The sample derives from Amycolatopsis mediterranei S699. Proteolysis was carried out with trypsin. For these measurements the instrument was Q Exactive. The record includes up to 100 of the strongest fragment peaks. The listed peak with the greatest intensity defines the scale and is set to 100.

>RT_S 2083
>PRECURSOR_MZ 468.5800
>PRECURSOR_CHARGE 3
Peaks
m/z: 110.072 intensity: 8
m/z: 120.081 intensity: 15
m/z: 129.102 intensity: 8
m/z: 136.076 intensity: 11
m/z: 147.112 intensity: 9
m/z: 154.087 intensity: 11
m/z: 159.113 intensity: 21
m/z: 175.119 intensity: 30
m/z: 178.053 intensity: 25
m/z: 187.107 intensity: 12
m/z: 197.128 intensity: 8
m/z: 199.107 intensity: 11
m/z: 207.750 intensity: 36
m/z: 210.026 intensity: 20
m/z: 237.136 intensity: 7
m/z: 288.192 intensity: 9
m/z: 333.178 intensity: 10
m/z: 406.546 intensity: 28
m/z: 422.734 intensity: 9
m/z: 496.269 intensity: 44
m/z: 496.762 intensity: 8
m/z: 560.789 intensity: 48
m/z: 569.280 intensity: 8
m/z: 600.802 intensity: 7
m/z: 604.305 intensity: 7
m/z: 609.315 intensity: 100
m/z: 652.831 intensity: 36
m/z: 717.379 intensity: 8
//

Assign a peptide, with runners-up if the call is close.
VSPEFVRDEVAR (near certain)

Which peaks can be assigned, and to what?
609.315 = y10(2+), 560.789 = y9(2+), 496.269 = y8(2+), 652.831 = y11(2+), 175.119 = y1, 406.546 = y10(3+), 159.113 = a2, 120.081 = Imm-F, 187.107 = b2, 422.734 = y7(2+), 600.802 = y10-NH3(2+)